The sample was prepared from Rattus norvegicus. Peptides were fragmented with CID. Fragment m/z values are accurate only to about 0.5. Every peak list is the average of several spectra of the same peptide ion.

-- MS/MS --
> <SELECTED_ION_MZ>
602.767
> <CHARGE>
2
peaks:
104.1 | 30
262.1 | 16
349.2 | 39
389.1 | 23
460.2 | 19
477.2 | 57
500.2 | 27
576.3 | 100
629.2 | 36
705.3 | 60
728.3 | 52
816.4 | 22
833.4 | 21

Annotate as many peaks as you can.
576.3  y5
705.3  y6
477.2  y4
728.3  b6
349.2  y3
629.2  b5
104.1  M immonium
500.2  b4
816.4  y7-NH3
833.4  y7
460.2  y4-NH3
262.1  y2

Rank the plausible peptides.
Q(pyro)EMQEVQSSR
Posterior probability: 99%
Close rivals: n/a

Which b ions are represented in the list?
b4, b5 and b6.

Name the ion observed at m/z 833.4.
m/z 833.4 is assigned as y7, that is, the last 7 residues (QEVQSSR), charge 1+.